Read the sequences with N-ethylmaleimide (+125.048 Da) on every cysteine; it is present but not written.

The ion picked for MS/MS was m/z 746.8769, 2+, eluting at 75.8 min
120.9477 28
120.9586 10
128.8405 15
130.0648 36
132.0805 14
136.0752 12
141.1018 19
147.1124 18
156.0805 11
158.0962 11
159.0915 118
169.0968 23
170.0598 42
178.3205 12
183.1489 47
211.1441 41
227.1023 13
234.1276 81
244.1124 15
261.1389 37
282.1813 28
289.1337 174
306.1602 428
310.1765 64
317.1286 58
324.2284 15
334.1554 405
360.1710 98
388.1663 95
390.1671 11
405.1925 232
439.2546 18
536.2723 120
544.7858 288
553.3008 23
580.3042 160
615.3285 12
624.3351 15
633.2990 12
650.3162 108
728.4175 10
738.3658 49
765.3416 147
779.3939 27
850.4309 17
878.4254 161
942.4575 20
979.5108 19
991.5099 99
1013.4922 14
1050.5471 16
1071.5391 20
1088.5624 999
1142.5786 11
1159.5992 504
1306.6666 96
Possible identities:
  WFAPLIDNPEYK, probability 99%
PTMs: none
Formula: C73H101N15O19
Precursor mass error: -0.4 ppm
Bonds covered: 10 of 11
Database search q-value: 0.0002
Stretches of unproven order: P9-E10
What each peak is:
136.0752  immonium Y
141.1018  internal AP-28
147.1124  y_1
159.0915  immonium W
169.0968  internal AP
183.1489  internal PL-28
211.1441  internal PL
227.1023  internal PE
282.1813  internal APL
306.1602  a_2
310.1765  y_2
324.2284  internal PLI
334.1554  b_2
390.1671  internal PEY
405.1925  b_3
439.2546  internal PLID
536.2723  y_4
544.7858  y_9^2
553.3008  internal PLIDN
580.3042  y_10^2
615.3285  b_5
650.3162  y_5
728.4175  b_6
738.3658  precursor-17^2
765.3416  y_6
878.4254  y_7
991.5099  y_8
1071.5391  y_9-17
1088.5624  y_9
1142.5786  y_10-17
1159.5992  y_10
1306.6666  y_11

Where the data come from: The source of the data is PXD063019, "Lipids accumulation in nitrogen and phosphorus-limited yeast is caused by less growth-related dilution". The study's record names Yarrowia lipolytica and Rhodotorula toruloides. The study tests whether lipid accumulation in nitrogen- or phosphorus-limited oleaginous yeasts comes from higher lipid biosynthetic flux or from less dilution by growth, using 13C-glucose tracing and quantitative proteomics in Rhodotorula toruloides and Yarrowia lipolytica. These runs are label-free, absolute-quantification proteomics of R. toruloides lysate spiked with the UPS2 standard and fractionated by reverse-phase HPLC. The peptides result from digestion with trypsin. Which fragmentation method? HCD.